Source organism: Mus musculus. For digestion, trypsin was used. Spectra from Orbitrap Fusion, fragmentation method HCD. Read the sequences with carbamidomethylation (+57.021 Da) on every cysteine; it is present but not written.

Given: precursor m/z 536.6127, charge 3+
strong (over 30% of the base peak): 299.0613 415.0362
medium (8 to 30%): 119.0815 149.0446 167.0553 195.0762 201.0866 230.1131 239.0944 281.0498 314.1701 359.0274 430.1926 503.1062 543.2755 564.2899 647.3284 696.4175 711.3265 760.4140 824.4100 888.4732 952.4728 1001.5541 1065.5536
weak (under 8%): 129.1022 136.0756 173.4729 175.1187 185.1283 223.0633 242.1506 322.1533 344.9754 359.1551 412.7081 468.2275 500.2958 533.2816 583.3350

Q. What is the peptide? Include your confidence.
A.
* TQEAIIQIM[Oxidation]K[GG]M[Oxidation]R: 99%

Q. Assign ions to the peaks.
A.
y5: 824.41
b2: 230.11
y5-CH4SO: 760.41
y6-CH4SO: 888.47
y4: 711.33
y6: 952.47
y4-CH4SO: 647.33
internal-EAI: 314.17
y3: 564.29
y7-CH4SO: 1001.55
b5: 543.28
b4: 430.19
y7: 1065.55
y7^2: 533.28
y6-NH3^2: 468.23
y3-CH4SO: 500.30
y2: 322.15
y5^2: 412.71
y1: 175.12
b3: 359.16

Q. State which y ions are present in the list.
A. y1, y2, y3, y4, y5, y6 and y7.

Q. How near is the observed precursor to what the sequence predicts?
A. By calculation the m/z is 536.6130, which means an error of -0.5 ppm.

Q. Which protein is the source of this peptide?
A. Cullin-5 (Cul5, Q9D5V5), residues 715 to 726.